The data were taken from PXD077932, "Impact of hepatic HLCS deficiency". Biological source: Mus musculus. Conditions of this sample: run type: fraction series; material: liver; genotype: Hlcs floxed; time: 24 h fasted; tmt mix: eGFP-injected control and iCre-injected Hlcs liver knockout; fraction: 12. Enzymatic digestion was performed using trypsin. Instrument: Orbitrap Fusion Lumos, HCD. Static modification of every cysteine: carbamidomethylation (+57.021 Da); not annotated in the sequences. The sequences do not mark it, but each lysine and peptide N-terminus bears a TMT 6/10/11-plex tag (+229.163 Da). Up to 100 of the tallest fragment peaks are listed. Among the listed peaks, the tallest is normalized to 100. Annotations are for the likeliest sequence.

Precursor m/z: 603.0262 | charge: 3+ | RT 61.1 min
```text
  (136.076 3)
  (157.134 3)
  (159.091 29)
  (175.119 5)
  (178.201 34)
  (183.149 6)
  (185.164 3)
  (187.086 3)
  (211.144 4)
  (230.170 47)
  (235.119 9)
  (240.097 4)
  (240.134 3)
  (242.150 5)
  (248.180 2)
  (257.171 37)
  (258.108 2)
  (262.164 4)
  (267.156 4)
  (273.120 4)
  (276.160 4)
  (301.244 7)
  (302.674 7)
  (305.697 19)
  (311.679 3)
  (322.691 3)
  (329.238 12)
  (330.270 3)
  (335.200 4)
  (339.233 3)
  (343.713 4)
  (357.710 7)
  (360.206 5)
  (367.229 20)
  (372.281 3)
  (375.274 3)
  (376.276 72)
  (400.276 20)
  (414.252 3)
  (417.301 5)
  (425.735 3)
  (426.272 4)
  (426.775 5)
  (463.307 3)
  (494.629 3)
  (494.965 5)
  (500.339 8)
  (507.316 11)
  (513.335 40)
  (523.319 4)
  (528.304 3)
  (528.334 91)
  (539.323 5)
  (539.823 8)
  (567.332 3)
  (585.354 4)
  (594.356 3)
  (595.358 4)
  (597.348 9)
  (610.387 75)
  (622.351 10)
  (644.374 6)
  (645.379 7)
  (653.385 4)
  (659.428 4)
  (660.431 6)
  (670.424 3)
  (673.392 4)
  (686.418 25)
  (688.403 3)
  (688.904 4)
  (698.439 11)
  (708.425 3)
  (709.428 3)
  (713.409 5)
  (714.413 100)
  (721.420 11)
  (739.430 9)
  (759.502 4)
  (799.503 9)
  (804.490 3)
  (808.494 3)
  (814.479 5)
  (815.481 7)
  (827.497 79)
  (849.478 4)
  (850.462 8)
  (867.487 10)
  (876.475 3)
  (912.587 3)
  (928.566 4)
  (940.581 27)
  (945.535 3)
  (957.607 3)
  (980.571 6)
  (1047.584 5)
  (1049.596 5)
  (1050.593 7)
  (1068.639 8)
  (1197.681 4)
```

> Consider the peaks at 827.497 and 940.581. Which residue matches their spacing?
They sit 113.084 apart, and that matches leucine or isoleucine (L/I) (residue mass 113.084).

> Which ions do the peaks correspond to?
y1 = 376.276; y2 = 513.335; y2(2+) = 257.171; y3 = 610.387; y3(2+) = 305.697; y4 = 739.430; y5 = 867.487; y6 = 980.571; b1 = 329.238; b2 = 400.276; b3 = 528.334; b4 = 714.413; b5 = 827.497; b6 = 940.581; b7 = 1068.639; b8 = 1197.681; y4-H2O = 721.420; y5-H2O = 849.478; y5-NH3 = 850.462; y5-NH3(2+) = 425.735; a1 = 301.244; a2 = 372.281; a3 = 500.339; a4 = 686.418; a5 = 799.503; a6 = 912.587; precursor-NH3(3+) = 597.348; PH internal = 235.119; QE-H2O internal = 240.097; IQ internal = 242.150; QE internal = 258.108; immonium W = 159.091; cleaved tag = 230.170

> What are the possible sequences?
VAQWLIQEPHK, confident

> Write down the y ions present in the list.
y1, y2, y3, y4, y5 and y6.